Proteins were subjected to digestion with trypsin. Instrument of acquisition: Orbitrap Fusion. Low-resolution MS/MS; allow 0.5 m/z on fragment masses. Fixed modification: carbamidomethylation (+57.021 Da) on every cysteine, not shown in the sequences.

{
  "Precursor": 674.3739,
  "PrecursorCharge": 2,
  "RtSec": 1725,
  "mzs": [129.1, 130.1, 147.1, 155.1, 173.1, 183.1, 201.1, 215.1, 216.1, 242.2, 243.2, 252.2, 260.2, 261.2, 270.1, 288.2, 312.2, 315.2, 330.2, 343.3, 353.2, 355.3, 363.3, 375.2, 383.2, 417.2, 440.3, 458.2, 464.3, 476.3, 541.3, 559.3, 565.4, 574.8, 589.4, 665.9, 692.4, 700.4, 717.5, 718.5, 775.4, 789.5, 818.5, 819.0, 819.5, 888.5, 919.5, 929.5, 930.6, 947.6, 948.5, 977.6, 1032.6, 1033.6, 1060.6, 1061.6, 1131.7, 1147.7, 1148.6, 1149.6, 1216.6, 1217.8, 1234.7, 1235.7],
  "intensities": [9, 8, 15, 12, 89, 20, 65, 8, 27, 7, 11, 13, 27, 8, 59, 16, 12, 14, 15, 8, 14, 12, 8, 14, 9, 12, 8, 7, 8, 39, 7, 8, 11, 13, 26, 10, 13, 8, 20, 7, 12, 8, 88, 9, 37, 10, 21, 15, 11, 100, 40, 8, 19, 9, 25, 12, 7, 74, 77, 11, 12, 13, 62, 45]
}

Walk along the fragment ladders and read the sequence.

The neutral mass calculated from the precursor m/z 674.3739 and charge 2+ is 1346.733 Da.

Reading from the C-terminal end, the y series starts at water plus a proton (19.018):
y1 147.1: +128.1 = K/Q
y3 375.2: +228.1 = possibly D + L/I, or E + V, or M + P, or N + N (order not shown)
y4 476.3: +101.1 = T
y5 589.4: +113.1 = L/I
y6 717.5: +128.1 = K/Q
y7 818.5: +101.0 = T
y8 947.6: +129.1 = E
y9 1060.6: +113.0 = L/I
y10 1147.7: +87.1 = S
y11 1234.7: +87.0 = S
From: last y ion; to: whole peptide (MH+); difference: 113.0 = L/I

b ions: N-terminus first, starting mass one proton (1.007):
b2 201.1: +200.1 = possibly A + E, or L/I + S, or T + V (order not shown)
b3 288.2: +87.1 = S

These steps get as far as LSSLET(K/Q)LT[228.1](K/Q), leaving the gaps open. Read L as L or I.

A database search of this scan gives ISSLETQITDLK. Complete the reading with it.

- DL: calculated 228.111, observed 228.1
The peptide's calculated mass is 1346.729 Da.

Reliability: very strong
Ions assigned:
y(1) 147.1
y(3) 375.2
y(4) 476.3
y(5) 589.4
y(6) 717.5
y(7) 818.5
y(8) 947.6
y(9) 1060.6
y(10) 1147.7
y(11) 1234.7
b(2) 201.1
b(3) 288.2
y(1)-H2O 129.1
y(2)-H2O 242.2
y(2)-NH3 243.2
y(4)-H2O 458.2
y(6)-NH3 700.4
y(8)-H2O 929.5
y(11)-H2O 1216.6
b(2)-H2O 183.1
b(3)-H2O 270.1
b(4)-H2O 383.2
a(2) 173.1
y(2) or a(3) 260.2
y(6) 13C 718.5
y(8) 13C 948.5
y(9) 13C 1061.6
y(11) 13C 1235.7